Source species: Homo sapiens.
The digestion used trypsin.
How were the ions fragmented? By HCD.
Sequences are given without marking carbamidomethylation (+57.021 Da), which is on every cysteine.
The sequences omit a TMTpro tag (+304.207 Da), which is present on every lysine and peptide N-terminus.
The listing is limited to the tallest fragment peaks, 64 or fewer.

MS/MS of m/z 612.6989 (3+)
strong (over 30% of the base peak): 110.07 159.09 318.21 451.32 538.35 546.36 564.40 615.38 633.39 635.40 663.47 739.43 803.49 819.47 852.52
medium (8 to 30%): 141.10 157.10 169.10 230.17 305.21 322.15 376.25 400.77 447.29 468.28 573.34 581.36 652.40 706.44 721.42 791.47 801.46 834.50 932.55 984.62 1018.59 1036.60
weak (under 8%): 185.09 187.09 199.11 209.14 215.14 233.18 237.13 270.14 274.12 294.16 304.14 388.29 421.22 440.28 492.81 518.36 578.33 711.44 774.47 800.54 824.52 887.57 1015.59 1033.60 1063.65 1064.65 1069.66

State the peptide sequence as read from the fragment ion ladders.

Charge 3+ and m/z 612.6989 put the neutral mass of the precursor at 1835.075 Da.

Here is the y series, read from the C-terminus and starting from water plus a proton (19.018):
y1 451.32: +432.30 = K(+304.21)
y2 538.35: +87.03 = S
y3 635.40: +97.05 = P
y4 706.44: +71.04 = A
y5 803.49: +97.05 = P
Delta (MH+ - last y): 1032.59 = residues left unassigned

b series, reading in from the N-terminus, initial value a proton (1.007):
b1 376.25: +375.24 = A with the terminal +304.21
b2 447.29: +71.04 = A
b3 546.36: +99.07 = V
b4 633.39: +87.03 = S
b5 819.47: +186.08 = W
b6 932.55: +113.08 = L/I
b7 1033.60: +101.05 = T

Sequence matched: AAVSWLTPAPSK (theoretical mass 1835.080 Da). The masses do not tell L from I, so that choice is not read from the ladders.

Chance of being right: 0.99
Peaks accounted for: 635.40 -> y3; 633.39 -> b4; 159.09 -> imm(W); 451.32 -> y1; 318.21 -> y3++; 538.35 -> y2; 803.49 -> y5; 546.36 -> b3; 615.38 -> b4-H2O; 819.47 -> b5; 447.29 -> b2; 141.10 -> int(PA-CO); 169.10 -> int(PA); 801.46 -> b5-H2O; 791.47 -> a5; 706.44 -> y4; 305.21 -> whole tag; 376.25 -> b1; 932.55 -> b6; 157.10 -> int(PS-CO); 185.09 -> int(PS); 274.12 -> int(SW); 1015.59 -> b7-H2O; 215.14 -> int(LT); 199.11 -> int(TP); 1033.60 -> b7; 518.36 -> a3; 270.14 -> int(TPA)
Likely interfering peptide: YLASLPSHVLK (3+, m/z 612.71): 564.40 -> y2; 581.36 -> b2; 652.40 -> b3; 663.47 -> y3; 739.43 -> b4; 800.54 -> y4; 852.52 -> b5; 887.57 -> y5; 984.62 -> y6; 1036.60 -> b7